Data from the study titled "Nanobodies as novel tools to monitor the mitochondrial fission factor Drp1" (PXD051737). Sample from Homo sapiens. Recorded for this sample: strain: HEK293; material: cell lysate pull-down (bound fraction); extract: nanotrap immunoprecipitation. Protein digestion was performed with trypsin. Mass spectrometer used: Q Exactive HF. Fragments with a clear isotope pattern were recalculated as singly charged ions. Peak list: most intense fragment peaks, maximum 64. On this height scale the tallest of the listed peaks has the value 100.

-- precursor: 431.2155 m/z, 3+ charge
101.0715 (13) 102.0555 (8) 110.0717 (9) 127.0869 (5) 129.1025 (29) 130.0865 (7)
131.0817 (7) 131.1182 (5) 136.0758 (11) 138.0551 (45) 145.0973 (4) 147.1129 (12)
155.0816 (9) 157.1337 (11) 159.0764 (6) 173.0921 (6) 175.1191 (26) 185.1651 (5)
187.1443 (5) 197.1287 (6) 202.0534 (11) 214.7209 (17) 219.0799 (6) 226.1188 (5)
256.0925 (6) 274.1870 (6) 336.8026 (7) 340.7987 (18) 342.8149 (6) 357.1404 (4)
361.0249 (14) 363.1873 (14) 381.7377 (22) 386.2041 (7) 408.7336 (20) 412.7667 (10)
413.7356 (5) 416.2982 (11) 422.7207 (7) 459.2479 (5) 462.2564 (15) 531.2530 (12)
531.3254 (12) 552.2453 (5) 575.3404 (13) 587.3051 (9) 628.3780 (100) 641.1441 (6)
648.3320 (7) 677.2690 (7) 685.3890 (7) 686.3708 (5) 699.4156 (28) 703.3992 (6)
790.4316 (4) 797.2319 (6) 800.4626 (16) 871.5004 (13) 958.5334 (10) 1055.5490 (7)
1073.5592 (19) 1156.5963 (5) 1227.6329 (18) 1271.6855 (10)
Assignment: AM[Oxidation]DSATAPDKIR, probability 99%
Elemental formula: C52H90N16O20S | Calculated monoisotopic mass: 1290.6238 Da | Mass error: +0.7 ppm | Intensity explained: 35% | Bonds covered: 9 of 11 | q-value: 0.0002 | Protein match: Lysophosphatidic acid phosphatase type 6 (ACP6, Q9NPH0) | Measured neutral mass: 1290.625 Da | Order taken from the database: A1-M2, K10-I11
Assigned peaks:
155.0816: b2-CH4SO
175.1191: y1
219.0799: b2
357.1404: b4-CH4SO
416.2982: y3
531.3254: y4
628.3780: y5
699.4156: y6
800.4626: y7
871.5004: y8
958.5334: y9
1055.5490: y10-H2O
1073.5592: y10
1156.5963: y11-CH4SO